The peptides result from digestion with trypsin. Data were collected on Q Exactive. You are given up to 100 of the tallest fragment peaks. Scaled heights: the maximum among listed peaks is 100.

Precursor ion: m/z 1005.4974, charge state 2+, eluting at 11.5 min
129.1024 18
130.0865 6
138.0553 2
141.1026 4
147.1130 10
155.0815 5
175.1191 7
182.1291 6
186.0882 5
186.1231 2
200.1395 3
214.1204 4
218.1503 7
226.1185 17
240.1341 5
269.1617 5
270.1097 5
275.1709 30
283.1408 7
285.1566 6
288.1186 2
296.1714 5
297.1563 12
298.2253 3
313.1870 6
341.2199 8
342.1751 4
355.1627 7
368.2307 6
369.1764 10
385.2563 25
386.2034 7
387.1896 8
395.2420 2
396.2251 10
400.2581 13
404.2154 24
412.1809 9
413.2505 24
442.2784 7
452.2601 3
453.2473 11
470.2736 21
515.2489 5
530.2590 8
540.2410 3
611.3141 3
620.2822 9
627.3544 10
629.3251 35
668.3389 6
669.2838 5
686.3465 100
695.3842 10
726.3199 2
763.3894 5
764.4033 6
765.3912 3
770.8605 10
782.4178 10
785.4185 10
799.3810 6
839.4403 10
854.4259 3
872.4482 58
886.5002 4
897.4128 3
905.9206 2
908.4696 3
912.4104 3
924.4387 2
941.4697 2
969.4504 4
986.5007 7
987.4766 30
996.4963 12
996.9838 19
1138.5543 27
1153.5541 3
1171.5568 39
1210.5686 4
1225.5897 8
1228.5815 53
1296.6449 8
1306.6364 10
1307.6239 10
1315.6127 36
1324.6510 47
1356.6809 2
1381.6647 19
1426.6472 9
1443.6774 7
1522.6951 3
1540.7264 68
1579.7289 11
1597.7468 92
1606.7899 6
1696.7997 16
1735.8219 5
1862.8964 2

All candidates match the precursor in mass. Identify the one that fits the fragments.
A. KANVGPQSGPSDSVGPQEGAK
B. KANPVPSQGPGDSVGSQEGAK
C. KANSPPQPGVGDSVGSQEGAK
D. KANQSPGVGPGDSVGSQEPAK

A

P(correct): 0.99
What each peak is:
y1-H2O: 129.10
y1-NH3: 130.09
y1: 147.11
int(GP): 155.08
b2-H2O: 182.13
int(AN): 186.09
int(NV-CO): 186.12
b2: 200.14
int(NV): 214.12
y2: 218.15
int(PQ): 226.12
y3: 275.17
int(GPQ): 283.14
int(ANV): 285.16
b3-H2O: 296.17
b3-NH3: 297.16
int(ANVG): 342.18
int(PQE): 355.16
a4: 385.26
y4-H2O: 386.20
y4-NH3: 387.19
b4-H2O: 395.24
b4-NH3: 396.23
y4: 404.22
int(GPQE): 412.18
b4: 413.25
a5: 442.28
b5-H2O: 452.26
b5-NH3: 453.25
b5: 470.27
y5-NH3: 515.25
y6-H2O: 611.31
y6: 629.33
y7-H2O: 668.34
y7: 686.35
b7: 695.38
b8-H2O: 764.40
b8-NH3: 765.39
y16(2+): 770.86
b8: 782.42
y8: 785.42
y17(2+): 799.38
b9: 839.44
y9: 872.45
y19-NH3(2+): 897.41
y10: 987.48
precursor-H2O(2+): 996.50
precursor-NH3(2+): 996.98
b12: 1138.55
y12-H2O: 1153.55
y12: 1171.56
y13-H2O: 1210.57
b13: 1225.59
y13: 1228.58
b14-H2O: 1306.64
b14-NH3: 1307.62
y14: 1315.61
b14: 1324.65
b15: 1381.66
y15-NH3: 1426.65
y15: 1443.68
y16: 1540.73
y17-H2O: 1579.73
y17: 1597.75
b17: 1606.79
y18: 1696.80
b18: 1735.82